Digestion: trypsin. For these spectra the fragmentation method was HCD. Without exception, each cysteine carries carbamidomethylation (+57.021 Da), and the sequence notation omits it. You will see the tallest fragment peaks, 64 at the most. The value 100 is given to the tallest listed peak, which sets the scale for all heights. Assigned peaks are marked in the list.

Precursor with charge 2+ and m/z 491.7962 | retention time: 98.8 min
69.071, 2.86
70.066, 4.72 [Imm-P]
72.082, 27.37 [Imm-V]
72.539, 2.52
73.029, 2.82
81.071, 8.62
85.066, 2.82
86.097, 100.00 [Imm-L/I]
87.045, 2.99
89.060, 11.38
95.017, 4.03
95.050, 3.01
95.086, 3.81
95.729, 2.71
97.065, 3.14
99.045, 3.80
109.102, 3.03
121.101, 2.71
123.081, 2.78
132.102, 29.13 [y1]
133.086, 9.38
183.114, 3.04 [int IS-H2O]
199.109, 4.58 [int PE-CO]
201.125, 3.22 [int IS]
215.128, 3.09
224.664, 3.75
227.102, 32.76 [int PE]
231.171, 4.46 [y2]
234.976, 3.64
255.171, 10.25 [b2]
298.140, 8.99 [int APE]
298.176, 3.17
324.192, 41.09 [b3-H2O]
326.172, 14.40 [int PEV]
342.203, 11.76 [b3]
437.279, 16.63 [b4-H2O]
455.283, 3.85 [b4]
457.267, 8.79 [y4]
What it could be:
- [Formyl]-IISLAPEVL (90%)
PTMs: formylation on the N-terminus
Theoretical neutral mass: 981.5746 Da
Precursor mass error: +3.3 ppm
Bonds covered: 6 of 8
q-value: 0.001
Observed mass: 981.578 Da
Stretches of unproven order: I1-I2, P6-E7